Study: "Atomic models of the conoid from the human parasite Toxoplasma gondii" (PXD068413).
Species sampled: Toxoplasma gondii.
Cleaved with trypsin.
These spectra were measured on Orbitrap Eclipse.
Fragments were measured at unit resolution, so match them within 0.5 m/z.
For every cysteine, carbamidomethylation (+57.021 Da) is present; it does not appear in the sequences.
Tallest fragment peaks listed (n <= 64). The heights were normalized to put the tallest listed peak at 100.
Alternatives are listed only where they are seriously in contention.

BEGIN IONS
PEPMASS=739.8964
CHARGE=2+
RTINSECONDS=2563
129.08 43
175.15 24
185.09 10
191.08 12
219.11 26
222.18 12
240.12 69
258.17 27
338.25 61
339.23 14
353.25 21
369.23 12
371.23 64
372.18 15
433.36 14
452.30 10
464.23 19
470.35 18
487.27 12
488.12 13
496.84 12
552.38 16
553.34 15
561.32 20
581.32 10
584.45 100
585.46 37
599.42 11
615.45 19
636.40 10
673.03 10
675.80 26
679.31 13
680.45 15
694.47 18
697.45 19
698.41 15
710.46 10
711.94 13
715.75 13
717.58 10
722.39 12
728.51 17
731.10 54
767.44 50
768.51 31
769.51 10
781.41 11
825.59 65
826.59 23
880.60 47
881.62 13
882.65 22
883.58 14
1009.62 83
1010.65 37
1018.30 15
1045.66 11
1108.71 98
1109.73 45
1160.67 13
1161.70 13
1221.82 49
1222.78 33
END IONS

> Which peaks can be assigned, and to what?
y1	175.15
b2-H2O	240.12
b2	258.17
y2	338.25
b3-H2O	353.25
b3	371.23
b3 isotope	372.18
b4-H2O	452.30
b4	470.35
y4	552.38
b5-H2O	581.32
b5	599.42
y5	680.45
b6-H2O	694.47
parent-H2O²⁺	731.10
y6	767.44
y6 isotope	768.51
b7-H2O	781.41
y7	880.60
y7 isotope	881.62
y8	1009.62
y8 isotope	1010.65
y9	1108.71
y9 isotope	1109.73
y10	1221.82
y10 isotope	1222.78

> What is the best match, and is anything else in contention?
{"EKIVEISQVDYR": "confident, 99%"}